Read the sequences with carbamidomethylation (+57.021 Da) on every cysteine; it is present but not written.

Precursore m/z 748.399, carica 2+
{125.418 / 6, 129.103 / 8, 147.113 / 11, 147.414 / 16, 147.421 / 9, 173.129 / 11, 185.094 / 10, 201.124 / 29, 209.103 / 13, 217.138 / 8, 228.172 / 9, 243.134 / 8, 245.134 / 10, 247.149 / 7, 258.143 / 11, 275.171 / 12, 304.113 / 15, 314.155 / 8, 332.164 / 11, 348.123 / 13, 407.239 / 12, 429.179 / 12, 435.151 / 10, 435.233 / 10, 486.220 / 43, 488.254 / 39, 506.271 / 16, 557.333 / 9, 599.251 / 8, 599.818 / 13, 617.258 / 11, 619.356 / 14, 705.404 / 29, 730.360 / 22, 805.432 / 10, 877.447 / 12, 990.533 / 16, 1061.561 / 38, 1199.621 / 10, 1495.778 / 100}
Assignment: SPLHALWTESVQK
Estimated confidence: 99%
Close rivals: nothing close
Mods: none; Molecular formula: C68H106N18O20; Monoisotopic mass: 1494.7831 Da; Intensity explained: 35%; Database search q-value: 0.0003; Precursor neutral mass: 1494.783 Da
Peak assignments:
{125.418 / 6 unassigned, 129.103 / 8 y1-H2O, 147.113 / 11 y1, 147.414 / 16 unassigned, 147.421 / 9 unassigned, 173.129 / 11 unassigned, 185.094 / 10 b2, 201.124 / 29 unassigned, 209.103 / 13 unassigned, 217.138 / 8 unassigned, 228.172 / 9 unassigned, 243.134 / 8 unassigned, 245.134 / 10 unassigned, 247.149 / 7 unassigned, 258.143 / 11 y2-NH3, 275.171 / 12 y2, 304.113 / 15 unassigned, 314.155 / 8 unassigned, 332.164 / 11 unassigned, 348.123 / 13 unassigned, 407.239 / 12 a4, 429.179 / 12 unassigned, 435.151 / 10 unassigned, 435.233 / 10 b4, 486.220 / 43 unassigned, 488.254 / 39 b5-H2O, 506.271 / 16 b5, 557.333 / 9 unassigned, 599.251 / 8 unassigned, 599.818 / 13 y10++, 617.258 / 11 unassigned, 619.356 / 14 b6, 705.404 / 29 unassigned, 730.360 / 22 unassigned, 805.432 / 10 b7, 877.447 / 12 y7, 990.533 / 16 y8, 1061.561 / 38 y9, 1199.621 / 10 unassigned, 1495.778 / 100 unassigned}

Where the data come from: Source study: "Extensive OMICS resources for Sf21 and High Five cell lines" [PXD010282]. Organisms in this study: Spodoptera frugiperda and Trichoplusia ni. Sample details: strain: High Five; material: cells; extract: tryptic peptides, high pH reversed-phase prefractionated; method: MaxQuant Andromeda peak list, HCD FTMS. The enzyme used for digestion was trypsin. The software merged each recognised isotope cluster into one peak at charge 1.